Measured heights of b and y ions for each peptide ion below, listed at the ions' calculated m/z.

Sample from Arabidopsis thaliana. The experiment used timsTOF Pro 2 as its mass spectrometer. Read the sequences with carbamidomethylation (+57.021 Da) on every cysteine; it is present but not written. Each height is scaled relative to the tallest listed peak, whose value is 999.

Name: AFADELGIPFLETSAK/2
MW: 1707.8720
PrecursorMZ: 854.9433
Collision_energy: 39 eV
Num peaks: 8
647.304 467 b6
648.356 495 y6
704.325 752 b7
817.409 467 b8
892.477 999 y8
1005.562 678 y9
1062.583 816 y10
1304.710 385 y12

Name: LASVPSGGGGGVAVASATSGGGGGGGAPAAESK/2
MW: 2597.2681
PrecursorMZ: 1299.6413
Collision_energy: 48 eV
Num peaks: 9
602.314 999 y6
783.400 393 b10
840.421 884 b11
1015.480 483 y13
1072.502 712 y14
1109.595 491 b14
1159.534 467 y15
1489.688 573 y19
1659.793 344 y21

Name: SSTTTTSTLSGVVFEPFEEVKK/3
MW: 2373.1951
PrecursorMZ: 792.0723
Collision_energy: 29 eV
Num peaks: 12
478.214 868 b5
576.800 481 y9^2
666.294 419 b7
854.961 345 y15^2
876.483 146 y7
898.477 999 y16^2
949.001 732 y17^2
999.525 575 y18^2
1050.049 392 y19^2
1100.573 350 y20^2
1251.662 99 y10
1407.752 486 y12

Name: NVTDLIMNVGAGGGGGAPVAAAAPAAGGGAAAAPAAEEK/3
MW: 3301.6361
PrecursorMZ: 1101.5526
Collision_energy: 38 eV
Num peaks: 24
405.198 659 y3
543.277 782 b5
644.325 355 y6
656.361 362 b6
669.836 948 y16^2
715.362 695 y7
786.399 861 y8
787.402 434 b7
857.436 355 y9
901.445 999 b8
985.495 745 y11
1000.513 232 b9
1002.511 65 y25^2
1042.516 282 y12
1057.535 637 b10
1059.532 804 y27^2
1099.538 405 y13
1123.562 572 y29^2
1128.572 565 b11
1170.575 507 y14
1185.593 340 b12
1299.636 557 b14
1324.148 970 y33^2
1338.665 456 y16

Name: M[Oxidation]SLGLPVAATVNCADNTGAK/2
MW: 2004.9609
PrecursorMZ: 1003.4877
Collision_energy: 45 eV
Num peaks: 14
348.159 401 b3
405.180 553 b4
490.262 310 y5
518.264 999 b5
605.289 779 y6
676.326 316 y7
785.423 655 b8
836.357 485 y8
856.460 271 b9
950.400 310 y9
1150.516 525 y11
1221.553 384 y12
1292.590 62 y13
1488.711 384 y15

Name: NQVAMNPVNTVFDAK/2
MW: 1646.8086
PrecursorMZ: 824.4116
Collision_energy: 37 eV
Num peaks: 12
243.109 206 b2
342.177 999 b3
413.214 887 b4
480.245 431 y4
544.255 549 b5
579.314 325 y5
794.404 512 y7
990.525 524 y9
1104.568 343 y10
1235.609 337 y11
1306.646 493 y12
1405.714 418 y13

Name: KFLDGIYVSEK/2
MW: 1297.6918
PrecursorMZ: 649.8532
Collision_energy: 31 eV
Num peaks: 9
276.155 787 y2
276.171 948 b2
674.387 584 b6
738.403 855 y6
837.451 999 b7
910.452 85 y8
1023.536 821 y9
1023.551 381 b9
1170.604 635 y10

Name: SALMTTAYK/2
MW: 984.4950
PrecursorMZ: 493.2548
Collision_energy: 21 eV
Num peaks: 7
272.160 660 b3
310.176 677 y2
482.261 464 y4
583.309 639 y5
714.349 999 y6
827.433 590 y7
898.470 377 y8

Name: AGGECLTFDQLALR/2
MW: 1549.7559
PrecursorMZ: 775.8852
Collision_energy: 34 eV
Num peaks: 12
288.203 138 y2
359.240 310 y3
472.324 599 y4
475.161 689 b5
588.245 703 b6
600.383 207 y5
689.292 992 b7
715.410 338 y6
862.478 979 y7
963.526 999 y8
1076.610 655 y9
1236.641 579 y10

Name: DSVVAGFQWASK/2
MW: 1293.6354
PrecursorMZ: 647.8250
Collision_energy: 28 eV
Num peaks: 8
302.135 526 b3
305.182 596 y3
472.240 999 b5
491.261 719 y4
823.410 911 y7
894.447 543 y8
993.515 543 y9
1092.584 491 y10

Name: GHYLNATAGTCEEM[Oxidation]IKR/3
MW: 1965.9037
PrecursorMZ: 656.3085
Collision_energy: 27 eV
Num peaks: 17
358.151 250 b3
416.298 262 y3
471.235 272 b4
493.738 303 b10^2
541.752 418 y8^2
563.333 237 y4
570.263 565 y9^2
585.278 281 b5
656.305 421 y11^2
656.315 999 b6
692.376 159 y5
748.845 256 y13^2
757.363 240 b7
805.387 34 y14^2
821.419 144 y6
886.919 393 y15^2
981.449 309 y7

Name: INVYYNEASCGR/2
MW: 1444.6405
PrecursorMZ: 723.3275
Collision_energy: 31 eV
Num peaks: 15
228.134 464 b2
327.203 753 b3
392.171 440 y3
479.203 241 y4
490.266 336 b4
550.240 388 y5
653.329 483 b5
679.283 279 y6
793.326 630 y7
896.415 592 b7
956.389 999 y8
967.452 208 b8
1119.452 407 y9
1218.521 161 y10
1332.564 109 y11

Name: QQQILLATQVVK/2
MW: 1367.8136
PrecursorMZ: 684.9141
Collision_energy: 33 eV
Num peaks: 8
385.183 625 b3
498.267 999 b4
574.356 588 y5
645.393 177 y6
758.477 681 y7
871.561 980 y8
984.645 598 y9
1112.704 961 y10